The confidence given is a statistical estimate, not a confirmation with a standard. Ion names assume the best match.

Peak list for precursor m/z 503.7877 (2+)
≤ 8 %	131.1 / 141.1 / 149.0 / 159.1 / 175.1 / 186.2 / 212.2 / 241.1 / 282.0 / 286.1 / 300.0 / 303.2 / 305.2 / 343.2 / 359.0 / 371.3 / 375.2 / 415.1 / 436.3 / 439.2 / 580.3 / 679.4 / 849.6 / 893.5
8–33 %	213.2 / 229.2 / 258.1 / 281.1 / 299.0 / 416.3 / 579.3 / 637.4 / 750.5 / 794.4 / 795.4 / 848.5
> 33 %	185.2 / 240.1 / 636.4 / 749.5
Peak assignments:
  175.1 y1
  303.2 y2
  416.3 y3
  579.3 y4
  636.4 y5
  749.5 y6
  375.2 y6^2
  848.5 y7
  159.1 b2
  258.1 b3
  371.3 b4
  286.1 y2-NH3
  141.1 b2-H2O
  240.1 b3-H2O
  131.1 a2
  343.2 a4
  580.3 y4+i
  637.4 y5+i
  750.5 y6+i
  849.6 y7+i
Sequences that fit:
#1 GTVLGYIQR, almost certain
Modified residues: none
Elemental formula: C45H75N13O13
Calculated mass: 1005.5607 Da
Precursor mass error: +0.1 ppm
Intensity explained: 67%
Bonds covered: 7 of 8
Precursor neutral mass: 1005.561 Da
Stretches of unproven order: G1-T2

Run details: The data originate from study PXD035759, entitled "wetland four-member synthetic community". The digestion used trypsin. Fragmentation: HCD; instrument: LTQ Orbitrap Elite. Low-resolution MS/MS; allow 0.5 m/z on fragment masses.